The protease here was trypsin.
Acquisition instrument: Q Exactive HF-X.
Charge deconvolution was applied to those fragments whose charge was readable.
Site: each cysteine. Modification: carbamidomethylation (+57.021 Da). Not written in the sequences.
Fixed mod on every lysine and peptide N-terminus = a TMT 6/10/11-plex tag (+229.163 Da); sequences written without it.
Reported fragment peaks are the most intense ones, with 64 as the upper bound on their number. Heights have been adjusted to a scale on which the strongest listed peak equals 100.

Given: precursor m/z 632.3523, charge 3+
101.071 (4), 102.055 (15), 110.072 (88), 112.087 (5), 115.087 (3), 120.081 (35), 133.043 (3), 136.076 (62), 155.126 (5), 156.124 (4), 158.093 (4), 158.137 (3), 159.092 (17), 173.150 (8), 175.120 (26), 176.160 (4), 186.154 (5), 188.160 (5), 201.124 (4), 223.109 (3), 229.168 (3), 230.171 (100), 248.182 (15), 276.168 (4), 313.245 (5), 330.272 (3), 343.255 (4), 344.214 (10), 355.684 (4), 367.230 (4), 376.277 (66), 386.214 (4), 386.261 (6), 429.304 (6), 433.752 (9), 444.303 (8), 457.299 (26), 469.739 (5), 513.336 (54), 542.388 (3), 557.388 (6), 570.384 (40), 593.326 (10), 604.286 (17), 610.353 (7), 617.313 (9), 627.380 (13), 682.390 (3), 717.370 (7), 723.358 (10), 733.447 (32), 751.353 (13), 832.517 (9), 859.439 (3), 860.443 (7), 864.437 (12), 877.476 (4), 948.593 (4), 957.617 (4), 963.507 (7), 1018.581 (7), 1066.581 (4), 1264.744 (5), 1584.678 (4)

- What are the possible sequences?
  NLLYVADSYNHK, firm

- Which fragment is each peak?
  * 376.277 = y1
* 513.336 = y2
* 627.380 = y3
* 877.476 = y5
* 344.214 = b1
* 457.299 = b2
* 570.384 = b3
* 733.447 = b4
* 832.517 = b5
* 1018.581 = b7
* 610.353 = y3-NH3
* 860.443 = y5-NH3
* 429.304 = a2
* 542.388 = a3
* 110.072 = Imm-H
* 136.076 = Imm-Y
* 230.171 = tag ion

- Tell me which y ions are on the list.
  y1, y2, y3 and y5.